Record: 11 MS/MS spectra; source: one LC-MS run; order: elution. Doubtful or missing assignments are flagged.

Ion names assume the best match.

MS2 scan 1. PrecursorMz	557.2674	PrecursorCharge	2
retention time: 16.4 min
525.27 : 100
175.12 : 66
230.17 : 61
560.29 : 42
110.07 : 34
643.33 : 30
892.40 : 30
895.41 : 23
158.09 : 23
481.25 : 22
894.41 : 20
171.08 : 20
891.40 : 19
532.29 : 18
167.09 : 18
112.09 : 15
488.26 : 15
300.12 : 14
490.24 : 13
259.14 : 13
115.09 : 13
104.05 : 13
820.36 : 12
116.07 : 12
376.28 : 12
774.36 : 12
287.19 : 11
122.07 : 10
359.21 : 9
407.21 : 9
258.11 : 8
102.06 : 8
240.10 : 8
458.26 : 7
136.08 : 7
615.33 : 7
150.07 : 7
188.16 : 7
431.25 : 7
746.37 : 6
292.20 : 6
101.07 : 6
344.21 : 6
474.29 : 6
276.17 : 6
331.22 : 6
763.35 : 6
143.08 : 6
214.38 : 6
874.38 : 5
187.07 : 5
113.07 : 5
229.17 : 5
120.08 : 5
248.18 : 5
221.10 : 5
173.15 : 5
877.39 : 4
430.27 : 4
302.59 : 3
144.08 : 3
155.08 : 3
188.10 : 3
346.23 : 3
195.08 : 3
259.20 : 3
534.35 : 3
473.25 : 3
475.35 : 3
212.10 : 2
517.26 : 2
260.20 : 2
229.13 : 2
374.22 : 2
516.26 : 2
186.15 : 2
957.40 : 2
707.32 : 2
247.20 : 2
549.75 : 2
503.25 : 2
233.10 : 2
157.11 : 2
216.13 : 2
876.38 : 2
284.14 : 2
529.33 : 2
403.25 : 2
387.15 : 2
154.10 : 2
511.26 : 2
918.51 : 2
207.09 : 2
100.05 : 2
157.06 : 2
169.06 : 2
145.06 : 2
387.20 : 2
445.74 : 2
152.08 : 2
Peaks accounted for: 525.27: prec-64^2; 175.12: y1; 230.17: cleaved tag; 560.29: b4; 643.33: b5-64; 158.09: y1-17; 532.29: a4; 112.09: immonium R-17; 490.24: y4-64; 259.14: y2-17; 104.05: immonium M; 820.36: b6-18; 774.36: b6-64; 287.19: b1; 407.21: y3; 102.06: immonium E; 431.25: b3; 276.17: y2; 763.35: y7-64; 346.23: a2; 259.20: a1; 374.22: b2; 707.32: b5; 157.11: y1-18; 403.25: a3
Sequence: (tmt)-GSGEM(ox)MTR
Conf.: near certain

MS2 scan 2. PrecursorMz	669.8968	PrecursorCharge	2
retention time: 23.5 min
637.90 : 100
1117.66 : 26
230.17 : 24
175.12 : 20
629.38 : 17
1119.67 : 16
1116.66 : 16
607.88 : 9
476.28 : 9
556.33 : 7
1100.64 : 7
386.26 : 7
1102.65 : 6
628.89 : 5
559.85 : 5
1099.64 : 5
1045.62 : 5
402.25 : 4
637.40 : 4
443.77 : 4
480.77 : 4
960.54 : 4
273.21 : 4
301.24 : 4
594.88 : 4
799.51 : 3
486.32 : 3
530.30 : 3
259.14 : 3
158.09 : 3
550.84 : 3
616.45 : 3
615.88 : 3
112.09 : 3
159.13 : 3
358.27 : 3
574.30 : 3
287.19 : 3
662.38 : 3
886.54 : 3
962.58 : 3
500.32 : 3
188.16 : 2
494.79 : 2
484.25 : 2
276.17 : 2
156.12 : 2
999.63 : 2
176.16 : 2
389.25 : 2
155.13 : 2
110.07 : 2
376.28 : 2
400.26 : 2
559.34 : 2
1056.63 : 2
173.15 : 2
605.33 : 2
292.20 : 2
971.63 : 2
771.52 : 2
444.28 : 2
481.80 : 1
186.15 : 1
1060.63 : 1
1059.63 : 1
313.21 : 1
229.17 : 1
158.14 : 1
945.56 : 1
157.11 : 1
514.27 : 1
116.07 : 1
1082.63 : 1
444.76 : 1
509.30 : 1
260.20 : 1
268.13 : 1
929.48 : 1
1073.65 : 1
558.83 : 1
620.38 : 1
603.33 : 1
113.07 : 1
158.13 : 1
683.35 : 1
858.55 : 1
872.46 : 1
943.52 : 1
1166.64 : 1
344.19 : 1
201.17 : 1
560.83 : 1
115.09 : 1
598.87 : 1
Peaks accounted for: 637.90: prec-64^2; 230.17: cleaved tag; 175.12: y1; 476.28: y4; 799.51: b3-64; 259.14: y2-17; 158.09: y1-17; 112.09: immonium R-17; 886.54: b4-64; 962.58: y6; 276.17: y2; 999.63: b5-64; 389.25: y3; 605.33: y5; 481.80: y6^2; 945.56: y6-17; 157.11: y1-18
Sequence: (tmt)-M(ox)K(tmt)ESITR
Conf.: very likely

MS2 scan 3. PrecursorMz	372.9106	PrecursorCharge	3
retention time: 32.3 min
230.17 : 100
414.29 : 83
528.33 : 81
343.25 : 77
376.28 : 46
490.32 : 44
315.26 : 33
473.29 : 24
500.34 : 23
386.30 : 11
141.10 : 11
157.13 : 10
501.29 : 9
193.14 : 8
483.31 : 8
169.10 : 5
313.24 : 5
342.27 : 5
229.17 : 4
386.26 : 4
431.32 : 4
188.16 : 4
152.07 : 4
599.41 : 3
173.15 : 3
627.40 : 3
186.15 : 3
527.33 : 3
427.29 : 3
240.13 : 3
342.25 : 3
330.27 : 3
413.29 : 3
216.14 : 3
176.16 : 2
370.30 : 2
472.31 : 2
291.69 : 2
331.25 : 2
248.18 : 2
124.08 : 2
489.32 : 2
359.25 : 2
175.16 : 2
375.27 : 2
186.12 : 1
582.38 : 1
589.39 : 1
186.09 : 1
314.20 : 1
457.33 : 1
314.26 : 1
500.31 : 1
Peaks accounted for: 230.17: cleaved tag; 343.25: b1; 376.28: y1; 490.32: y3; 315.26: a1; 473.29: y3-17; 627.40: b5; 359.25: y1-17
Sequence: (tmt)-LGGGLGGK(tmt)
Conf.: likely

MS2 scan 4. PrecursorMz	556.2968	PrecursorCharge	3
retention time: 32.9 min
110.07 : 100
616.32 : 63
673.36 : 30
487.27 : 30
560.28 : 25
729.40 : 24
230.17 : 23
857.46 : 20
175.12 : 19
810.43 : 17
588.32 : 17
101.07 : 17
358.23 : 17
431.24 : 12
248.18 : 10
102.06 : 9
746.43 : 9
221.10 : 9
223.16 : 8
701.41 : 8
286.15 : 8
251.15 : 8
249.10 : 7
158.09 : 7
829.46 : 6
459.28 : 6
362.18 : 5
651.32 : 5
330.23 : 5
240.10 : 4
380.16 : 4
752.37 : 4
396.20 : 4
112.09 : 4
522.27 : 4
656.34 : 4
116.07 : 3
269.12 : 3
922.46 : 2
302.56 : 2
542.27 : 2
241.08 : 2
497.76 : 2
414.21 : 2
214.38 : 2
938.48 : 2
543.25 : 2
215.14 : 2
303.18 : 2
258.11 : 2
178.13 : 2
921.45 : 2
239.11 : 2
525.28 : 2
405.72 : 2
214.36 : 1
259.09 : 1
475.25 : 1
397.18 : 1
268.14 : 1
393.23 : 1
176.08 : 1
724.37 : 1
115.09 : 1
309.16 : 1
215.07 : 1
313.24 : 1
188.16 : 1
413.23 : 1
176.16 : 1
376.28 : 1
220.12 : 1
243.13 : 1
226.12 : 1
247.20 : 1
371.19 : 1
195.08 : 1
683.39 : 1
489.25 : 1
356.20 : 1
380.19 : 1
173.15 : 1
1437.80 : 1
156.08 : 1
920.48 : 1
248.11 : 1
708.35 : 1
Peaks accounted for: 110.07: immonium H; 616.32: b3; 673.36: y5; 487.27: b2; 560.28: y4; 729.40: b4; 230.17: cleaved tag; 857.46: b5; 175.12: y1; 810.43: y6; 588.32: a3; 101.07: immonium Q; 358.23: b1; 431.24: y3; 102.06: immonium E; 223.16: internal-HL-28; 701.41: a4; 286.15: y2-17; 251.15: internal-HL; 158.09: y1-17; 829.46: a5; 459.28: a2; 362.18: internal-HLE-18; 330.23: a1; 240.10: internal-EQ-18; 112.09: immonium R-17; 656.34: y5-17; 542.27: y4-18; 241.08: internal-EE-18; 497.76: b6^2; 414.21: y3-17; 938.48: y7; 543.25: y4-17; 215.14: internal-EL-28; 303.18: y2; 258.11: internal-EQ; 921.45: y7-17; 405.72: y6^2; 259.09: internal-EE; 413.23: y3-18; 243.13: internal-EL; 371.19: internal-ELQ; 489.25: b6-17^2; 380.19: internal-HLE; 920.48: y7-18
Sequence: (tmt)-QEELQHLEQQR
Conf.: near certain

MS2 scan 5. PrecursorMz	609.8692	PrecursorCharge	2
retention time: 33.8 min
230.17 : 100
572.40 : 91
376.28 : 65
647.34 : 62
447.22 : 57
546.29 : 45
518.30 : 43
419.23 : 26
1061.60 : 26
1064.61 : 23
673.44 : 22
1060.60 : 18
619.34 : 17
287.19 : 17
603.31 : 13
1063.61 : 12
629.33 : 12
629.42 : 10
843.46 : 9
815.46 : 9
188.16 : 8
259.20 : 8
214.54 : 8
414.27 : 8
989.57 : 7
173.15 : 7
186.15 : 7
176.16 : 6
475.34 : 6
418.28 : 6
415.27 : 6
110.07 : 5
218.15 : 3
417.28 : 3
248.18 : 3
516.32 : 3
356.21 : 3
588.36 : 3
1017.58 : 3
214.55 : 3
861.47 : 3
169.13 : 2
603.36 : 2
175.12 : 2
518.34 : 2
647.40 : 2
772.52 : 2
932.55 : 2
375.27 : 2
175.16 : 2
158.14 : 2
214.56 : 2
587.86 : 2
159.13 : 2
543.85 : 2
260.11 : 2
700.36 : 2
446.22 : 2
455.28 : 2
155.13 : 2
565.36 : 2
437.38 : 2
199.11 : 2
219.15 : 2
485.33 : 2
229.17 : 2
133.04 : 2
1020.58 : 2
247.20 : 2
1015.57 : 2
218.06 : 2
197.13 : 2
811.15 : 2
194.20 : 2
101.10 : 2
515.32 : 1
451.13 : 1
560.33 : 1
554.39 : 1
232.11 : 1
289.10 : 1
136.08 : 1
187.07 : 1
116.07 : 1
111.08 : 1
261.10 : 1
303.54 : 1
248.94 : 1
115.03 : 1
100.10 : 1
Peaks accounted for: 230.17: cleaved tag; 572.40: y3; 376.28: y1; 647.34: b4; 447.22: b2; 546.29: b3; 518.30: a3; 419.23: a2; 673.44: y4; 619.34: a4; 287.19: b1; 629.33: b4-18; 843.46: b6; 815.46: a6; 259.20: a1; 475.34: y2; 169.13: internal-PV-28; 772.52: y5; 932.55: y6; 260.11: internal-C(cam)V; 199.11: internal-TP; 133.04: immonium C(cam); 197.13: internal-PV; 554.39: y3-18; 232.11: internal-C(cam)V-28
Sequence: (tmt)-GC(cam)VTPVK(tmt)
Conf.: near certain

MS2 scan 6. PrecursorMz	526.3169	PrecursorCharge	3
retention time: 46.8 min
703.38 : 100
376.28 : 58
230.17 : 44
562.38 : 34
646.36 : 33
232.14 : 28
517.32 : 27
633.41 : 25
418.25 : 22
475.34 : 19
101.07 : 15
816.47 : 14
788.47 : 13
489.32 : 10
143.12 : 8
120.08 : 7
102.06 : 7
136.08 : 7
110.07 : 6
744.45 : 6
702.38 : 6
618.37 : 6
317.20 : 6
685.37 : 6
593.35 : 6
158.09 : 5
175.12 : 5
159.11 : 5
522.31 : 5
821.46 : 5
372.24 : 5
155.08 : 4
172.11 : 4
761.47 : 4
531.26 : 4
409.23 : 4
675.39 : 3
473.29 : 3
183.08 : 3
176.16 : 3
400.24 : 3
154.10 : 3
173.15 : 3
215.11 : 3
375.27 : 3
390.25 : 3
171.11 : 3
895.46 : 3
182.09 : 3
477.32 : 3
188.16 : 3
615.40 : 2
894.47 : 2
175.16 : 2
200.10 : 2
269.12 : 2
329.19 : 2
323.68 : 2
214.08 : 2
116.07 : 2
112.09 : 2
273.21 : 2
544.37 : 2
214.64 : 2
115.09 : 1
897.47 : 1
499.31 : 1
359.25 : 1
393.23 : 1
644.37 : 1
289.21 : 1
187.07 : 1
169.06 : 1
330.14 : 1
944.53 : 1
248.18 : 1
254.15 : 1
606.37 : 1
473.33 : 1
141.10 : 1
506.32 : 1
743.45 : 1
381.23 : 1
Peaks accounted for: 703.38: b5; 376.28: y1; 230.17: cleaved tag; 562.38: y3; 646.36: b4; 517.32: b3; 633.41: y4; 418.25: b2; 475.34: y2; 101.07: immonium Q; 816.47: b6; 788.47: a6; 489.32: a3; 143.12: internal-GI-28; 102.06: immonium E; 744.45: y5-17; 618.37: a4; 317.20: b1; 685.37: b5-18; 372.24: y5-18^2; 172.11: internal-QA-28; 761.47: y5; 675.39: a5; 400.24: b2-18; 390.25: a2; 171.11: internal-GI; 615.40: y4-18; 200.10: internal-QA; 544.37: y3-18; 499.31: b3-18; 359.25: y1-17; 289.21: a1; 187.07: internal-EG; 169.06: internal-EG-18; 944.53: b7
Sequence: (tmt)-STVEGIQASVK(tmt)
Conf.: near certain

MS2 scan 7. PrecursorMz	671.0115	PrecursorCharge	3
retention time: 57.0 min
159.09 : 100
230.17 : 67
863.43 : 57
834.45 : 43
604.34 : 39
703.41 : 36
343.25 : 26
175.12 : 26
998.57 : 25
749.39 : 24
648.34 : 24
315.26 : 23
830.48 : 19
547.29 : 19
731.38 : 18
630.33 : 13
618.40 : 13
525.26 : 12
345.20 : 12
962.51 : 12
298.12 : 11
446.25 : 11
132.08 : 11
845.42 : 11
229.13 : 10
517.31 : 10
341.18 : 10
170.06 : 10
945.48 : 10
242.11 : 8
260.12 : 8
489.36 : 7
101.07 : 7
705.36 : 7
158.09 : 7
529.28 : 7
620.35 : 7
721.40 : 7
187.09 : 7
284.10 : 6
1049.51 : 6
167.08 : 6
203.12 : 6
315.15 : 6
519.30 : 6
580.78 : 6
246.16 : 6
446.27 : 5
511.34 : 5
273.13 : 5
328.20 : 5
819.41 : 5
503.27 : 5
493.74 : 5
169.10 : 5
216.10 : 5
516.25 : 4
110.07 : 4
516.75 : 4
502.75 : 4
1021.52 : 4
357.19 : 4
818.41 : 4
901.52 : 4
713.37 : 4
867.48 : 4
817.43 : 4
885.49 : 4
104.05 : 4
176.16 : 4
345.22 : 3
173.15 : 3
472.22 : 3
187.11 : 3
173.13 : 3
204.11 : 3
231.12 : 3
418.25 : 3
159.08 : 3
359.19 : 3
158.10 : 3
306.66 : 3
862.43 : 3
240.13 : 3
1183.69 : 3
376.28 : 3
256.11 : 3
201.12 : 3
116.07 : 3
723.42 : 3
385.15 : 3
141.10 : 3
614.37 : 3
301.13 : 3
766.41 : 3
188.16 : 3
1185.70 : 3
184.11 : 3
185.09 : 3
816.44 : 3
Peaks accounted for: 159.09: immonium W; 230.17: cleaved tag; 863.43: b6; 834.45: y8; 604.34: y6; 703.41: y7; 175.12: y1; 749.39: b5; 648.34: b4; 547.29: b3; 731.38: b5-18; 630.33: b4-18; 345.20: b1; 962.51: y9; 446.25: b2; 845.42: b6-18; 229.13: y2-17; 517.31: y5; 945.48: y9-17; 242.11: internal-SAT-18; 260.12: internal-SAT; 101.07: immonium Q; 158.09: y1-17; 529.28: b3-18; 620.35: a4; 721.40: a5; 1049.51: b7; 203.12: internal-MV-28; 315.15: internal-WQ; 519.30: a3; 246.16: y2; 446.27: y4; 273.13: internal-NW-28; 328.20: y3-17; 169.10: internal-VS-18; 216.10: internal-TN; 1021.52: a7; 104.05: immonium M; 345.22: y3; 187.11: internal-VS; 173.13: internal-TV-28; 231.12: internal-MV; 418.25: a2; 159.08: internal-SA; 359.19: internal-VSAT; 201.12: internal-TV; 301.13: internal-NW; 816.44: y8-18
Sequence: (tmt)-DTTTTNWQMVSATVAR
Conf.: near certain

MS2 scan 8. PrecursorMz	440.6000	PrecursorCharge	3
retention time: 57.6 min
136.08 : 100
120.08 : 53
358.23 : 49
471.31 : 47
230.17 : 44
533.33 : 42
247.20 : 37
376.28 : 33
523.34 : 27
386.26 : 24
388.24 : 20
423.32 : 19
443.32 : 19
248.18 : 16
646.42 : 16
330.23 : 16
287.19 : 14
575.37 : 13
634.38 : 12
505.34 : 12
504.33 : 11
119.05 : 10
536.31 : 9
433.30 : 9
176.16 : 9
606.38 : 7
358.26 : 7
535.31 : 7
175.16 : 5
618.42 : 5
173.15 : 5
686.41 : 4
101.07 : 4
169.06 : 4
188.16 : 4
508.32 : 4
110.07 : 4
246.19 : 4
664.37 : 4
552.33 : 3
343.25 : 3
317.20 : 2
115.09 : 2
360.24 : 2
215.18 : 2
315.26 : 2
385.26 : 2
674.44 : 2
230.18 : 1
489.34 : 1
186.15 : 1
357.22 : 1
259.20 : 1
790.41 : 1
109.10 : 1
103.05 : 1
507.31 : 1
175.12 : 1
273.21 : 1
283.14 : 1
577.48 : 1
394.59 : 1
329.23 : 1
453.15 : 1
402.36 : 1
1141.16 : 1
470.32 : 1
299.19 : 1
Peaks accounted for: 136.08: immonium Y; 120.08: immonium F; 358.23: b2; 471.31: b3; 230.17: cleaved tag; 376.28: y1; 523.34: y2; 443.32: a3; 330.23: a2; 287.19: b1; 634.38: b4; 505.34: y2-18; 606.38: a4; 358.26: y1-18; 686.41: y3; 259.20: a1
Sequence: (tmt)-GAIYYFK(tmt)
Conf.: near certain

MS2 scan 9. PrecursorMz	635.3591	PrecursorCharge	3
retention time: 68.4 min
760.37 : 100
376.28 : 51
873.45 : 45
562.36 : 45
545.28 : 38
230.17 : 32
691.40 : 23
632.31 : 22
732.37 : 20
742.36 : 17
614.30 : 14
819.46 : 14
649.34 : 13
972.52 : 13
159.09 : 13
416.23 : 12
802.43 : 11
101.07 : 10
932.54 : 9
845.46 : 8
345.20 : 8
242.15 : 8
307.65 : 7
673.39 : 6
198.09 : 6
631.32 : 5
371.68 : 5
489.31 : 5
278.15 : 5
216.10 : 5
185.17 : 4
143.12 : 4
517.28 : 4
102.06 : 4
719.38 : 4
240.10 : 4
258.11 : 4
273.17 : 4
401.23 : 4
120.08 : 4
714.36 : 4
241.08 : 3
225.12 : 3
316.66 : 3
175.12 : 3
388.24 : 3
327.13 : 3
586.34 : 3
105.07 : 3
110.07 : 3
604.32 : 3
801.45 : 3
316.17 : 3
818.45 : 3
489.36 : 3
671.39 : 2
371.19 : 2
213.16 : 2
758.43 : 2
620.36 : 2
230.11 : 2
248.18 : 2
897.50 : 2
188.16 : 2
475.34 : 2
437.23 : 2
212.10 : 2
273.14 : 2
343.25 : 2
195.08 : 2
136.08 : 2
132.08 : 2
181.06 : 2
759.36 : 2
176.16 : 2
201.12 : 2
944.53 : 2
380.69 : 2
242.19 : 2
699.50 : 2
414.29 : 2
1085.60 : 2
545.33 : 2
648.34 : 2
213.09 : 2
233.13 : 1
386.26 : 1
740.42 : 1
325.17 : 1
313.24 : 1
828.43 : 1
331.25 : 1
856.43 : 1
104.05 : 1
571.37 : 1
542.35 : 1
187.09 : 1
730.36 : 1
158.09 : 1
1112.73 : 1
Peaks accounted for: 760.37: b5; 376.28: y1; 873.45: b6; 562.36: y2; 545.28: b3; 230.17: cleaved tag; 691.40: y3; 632.31: b4; 732.37: a5; 742.36: b5-18; 614.30: b4-18; 819.46: y4; 972.52: b7; 159.09: immonium W; 416.23: b2; 802.43: y4-17; 101.07: immonium Q; 932.54: y5; 845.46: a6; 345.20: b1; 242.15: internal-QL; 673.39: y3-18; 198.09: internal-SQ-18; 216.10: internal-SQ; 185.17: internal-LV-28; 517.28: a3; 102.06: immonium E; 240.10: internal-QE-18; 258.11: internal-QE; 273.17: y2-17^2; 401.23: y4-18^2; 388.24: a2; 604.32: a4; 801.45: y4-18; 671.39: y9-18^2; 371.19: internal-LQE; 213.16: internal-LV; 230.11: internal-QE-28; 944.53: a7; 1085.60: b8; 545.33: y2-17; 856.43: b6-17
Sequence: (tmt)-DAESQLVLQEWK(tmt)
Conf.: near certain

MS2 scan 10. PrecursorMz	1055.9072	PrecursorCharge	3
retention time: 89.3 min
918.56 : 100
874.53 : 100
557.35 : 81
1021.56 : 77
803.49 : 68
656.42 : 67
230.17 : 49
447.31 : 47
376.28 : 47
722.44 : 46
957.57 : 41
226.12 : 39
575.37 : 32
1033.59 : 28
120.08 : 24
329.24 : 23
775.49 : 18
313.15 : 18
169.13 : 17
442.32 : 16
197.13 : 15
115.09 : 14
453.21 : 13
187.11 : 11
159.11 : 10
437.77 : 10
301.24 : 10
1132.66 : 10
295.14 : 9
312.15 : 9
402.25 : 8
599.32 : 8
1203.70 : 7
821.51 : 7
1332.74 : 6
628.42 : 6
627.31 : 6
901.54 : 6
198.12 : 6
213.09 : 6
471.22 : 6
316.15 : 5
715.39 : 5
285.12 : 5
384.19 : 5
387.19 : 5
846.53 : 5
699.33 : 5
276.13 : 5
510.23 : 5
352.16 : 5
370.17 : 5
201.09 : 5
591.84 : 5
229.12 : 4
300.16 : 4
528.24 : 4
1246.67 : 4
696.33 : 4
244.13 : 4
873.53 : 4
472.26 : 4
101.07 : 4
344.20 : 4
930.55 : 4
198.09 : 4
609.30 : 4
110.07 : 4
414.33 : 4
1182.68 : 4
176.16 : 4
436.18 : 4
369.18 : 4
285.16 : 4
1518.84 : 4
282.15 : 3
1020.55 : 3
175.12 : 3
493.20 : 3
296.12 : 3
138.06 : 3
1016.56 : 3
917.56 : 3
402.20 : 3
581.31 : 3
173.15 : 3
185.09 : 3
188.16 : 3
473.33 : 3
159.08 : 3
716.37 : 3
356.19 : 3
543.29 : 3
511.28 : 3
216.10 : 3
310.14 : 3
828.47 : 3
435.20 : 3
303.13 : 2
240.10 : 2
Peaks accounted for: 918.56: y6; 874.53: b6; 557.35: b3; 1021.56: b7; 803.49: b5; 656.42: b4; 230.17: cleaved tag; 447.31: y2; 376.28: y1; 722.44: y4; 957.57: b7-64; 226.12: internal-PQ; 575.37: y3; 1033.59: y7; 120.08: immonium F; 329.24: b1; 775.49: a5; 313.15: internal-PQS; 169.13: internal-PV-28; 442.32: b2; 197.13: internal-PV; 187.11: internal-VS; 159.11: internal-VS-28; 301.24: a1; 1132.66: y8; 295.14: internal-PQS-18; 312.15: internal-VDP; 1203.70: y9; 821.51: y5; 1332.74: y10; 628.42: a4; 901.54: y6-17; 198.12: internal-PQ-28; 213.09: internal-DP; 471.22: internal-PQSGT; 316.15: internal-SVE; 387.19: internal-SVEA; 846.53: a6; 276.13: internal-FQ; 370.17: internal-PQSG; 201.09: internal-EA; 229.12: internal-ID; 300.16: internal-VEA; 528.24: internal-PQSGTG; 1246.67: b9; 244.13: internal-GVS; 472.26: internal-PVFQ; 101.07: immonium Q; 344.20: internal-PVF; 198.09: internal-QS-18; 414.33: a2; 1182.68: b9-64; 1518.84: y12; 282.15: internal-VEA-18; 1016.56: y7-17; 185.09: internal-DP-28; 159.08: internal-GT; 543.29: internal-PVFQA; 216.10: internal-QS; 303.13: internal-SGTG
Sequence: (tmt)-VIDVFAM(ox)PQSGTGVSVEAVDPVFQAK(tmt)
Conf.: near certain

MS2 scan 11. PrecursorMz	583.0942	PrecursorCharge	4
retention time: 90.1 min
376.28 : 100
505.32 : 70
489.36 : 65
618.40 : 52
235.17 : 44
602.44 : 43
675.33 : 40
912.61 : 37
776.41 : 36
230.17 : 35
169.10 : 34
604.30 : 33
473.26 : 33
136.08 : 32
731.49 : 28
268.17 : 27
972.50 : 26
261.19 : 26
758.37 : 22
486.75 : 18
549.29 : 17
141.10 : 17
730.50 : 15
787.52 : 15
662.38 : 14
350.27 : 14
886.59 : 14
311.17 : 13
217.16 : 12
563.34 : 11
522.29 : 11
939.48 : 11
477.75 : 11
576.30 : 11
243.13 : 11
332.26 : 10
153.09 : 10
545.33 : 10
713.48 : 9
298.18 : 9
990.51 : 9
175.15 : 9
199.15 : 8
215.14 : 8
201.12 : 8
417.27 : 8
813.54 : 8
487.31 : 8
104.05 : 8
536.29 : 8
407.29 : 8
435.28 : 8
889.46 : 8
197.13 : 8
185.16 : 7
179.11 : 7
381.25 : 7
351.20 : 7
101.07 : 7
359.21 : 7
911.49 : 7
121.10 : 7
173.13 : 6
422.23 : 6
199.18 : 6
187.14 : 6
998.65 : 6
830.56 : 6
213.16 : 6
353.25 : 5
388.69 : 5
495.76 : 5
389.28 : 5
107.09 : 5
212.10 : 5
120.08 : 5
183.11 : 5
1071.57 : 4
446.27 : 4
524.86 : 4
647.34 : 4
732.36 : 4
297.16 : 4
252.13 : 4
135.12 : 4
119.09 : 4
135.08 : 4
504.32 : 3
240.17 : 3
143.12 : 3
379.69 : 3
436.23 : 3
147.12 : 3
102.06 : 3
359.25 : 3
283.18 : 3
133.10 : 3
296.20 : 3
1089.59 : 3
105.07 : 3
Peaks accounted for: 376.28: y1; 505.32: y2; 618.40: y3; 675.33: b4; 230.17: cleaved tag; 604.30: b3; 473.26: b2; 731.49: y4; 268.17: internal-PAV; 972.50: b7-18; 758.37: b5-18; 576.30: a3; 713.48: y4-18; 990.51: b7; 487.31: y2-18; 104.05: immonium M; 889.46: b6; 381.25: internal-PAVI; 359.21: b1; 998.65: y7; 830.56: y5; 1071.57: b8-18; 647.34: a4; 102.06: immonium E; 359.25: y1-17; 1089.59: b8
Sequence: (tmt)-ENMATLTVLEPAVIIEK(tmt)
Conf.: near certain

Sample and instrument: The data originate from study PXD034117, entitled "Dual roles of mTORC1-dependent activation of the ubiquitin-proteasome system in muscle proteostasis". Biological source: Mus musculus. Recorded for this sample: material: skeletal muscle. The digesting enzyme was trypsin. Recorded on Q Exactive HF.